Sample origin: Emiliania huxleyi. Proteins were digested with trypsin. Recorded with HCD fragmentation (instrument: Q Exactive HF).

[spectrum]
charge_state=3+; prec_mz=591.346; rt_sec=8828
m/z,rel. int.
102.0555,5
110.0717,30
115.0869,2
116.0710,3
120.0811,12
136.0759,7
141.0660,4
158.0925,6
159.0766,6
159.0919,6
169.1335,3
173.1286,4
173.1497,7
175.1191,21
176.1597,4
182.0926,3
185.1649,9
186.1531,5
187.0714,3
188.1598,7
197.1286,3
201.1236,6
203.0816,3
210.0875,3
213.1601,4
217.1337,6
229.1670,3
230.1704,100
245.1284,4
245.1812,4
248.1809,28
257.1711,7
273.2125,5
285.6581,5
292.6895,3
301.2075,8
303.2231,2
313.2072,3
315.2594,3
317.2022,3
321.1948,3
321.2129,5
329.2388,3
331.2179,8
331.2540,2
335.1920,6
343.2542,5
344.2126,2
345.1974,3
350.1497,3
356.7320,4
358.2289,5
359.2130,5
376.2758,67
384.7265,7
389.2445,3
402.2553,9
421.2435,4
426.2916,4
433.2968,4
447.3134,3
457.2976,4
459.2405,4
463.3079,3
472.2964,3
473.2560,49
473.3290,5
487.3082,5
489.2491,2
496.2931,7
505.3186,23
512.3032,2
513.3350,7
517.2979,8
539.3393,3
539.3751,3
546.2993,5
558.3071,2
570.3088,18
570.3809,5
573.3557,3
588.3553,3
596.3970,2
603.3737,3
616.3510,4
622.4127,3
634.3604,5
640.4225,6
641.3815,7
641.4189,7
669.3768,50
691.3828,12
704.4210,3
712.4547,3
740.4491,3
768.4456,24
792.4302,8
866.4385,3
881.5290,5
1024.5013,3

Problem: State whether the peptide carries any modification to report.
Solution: Yes. Modification(s): a TMT 6/10/11-plex tag on the N-terminus and a TMT 6/10/11-plex tag on K13.

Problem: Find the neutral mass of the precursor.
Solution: That works out to 1771.016 Da: (m/z − 1.00728) × 3.

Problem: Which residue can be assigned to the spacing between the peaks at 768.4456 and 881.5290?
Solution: The interval measures 113.0834 and matches leucine or isoleucine (L/I), residue mass 113.0841.

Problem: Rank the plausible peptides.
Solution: (+229.16)-AGDPVVLVTGEEK(+229.16) (near certain, 99%)

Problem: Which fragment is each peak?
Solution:
376.2758	y(1)
505.3186	y(2)
634.3604	y(3)
691.3828	y(4)
792.4302	y(5)
301.2075	b(1)
358.2289	b(2)
473.2560	b(3)
570.3088	b(4)
669.3768	b(5)
768.4456	b(6)
881.5290	b(7)
487.3082	y(2)-H2O
616.3510	y(3)-H2O
641.3815	y(10)-H2O^2
273.2125	a(1)
740.4491	a(6)
102.0555	imm E
230.1704	cleaved tag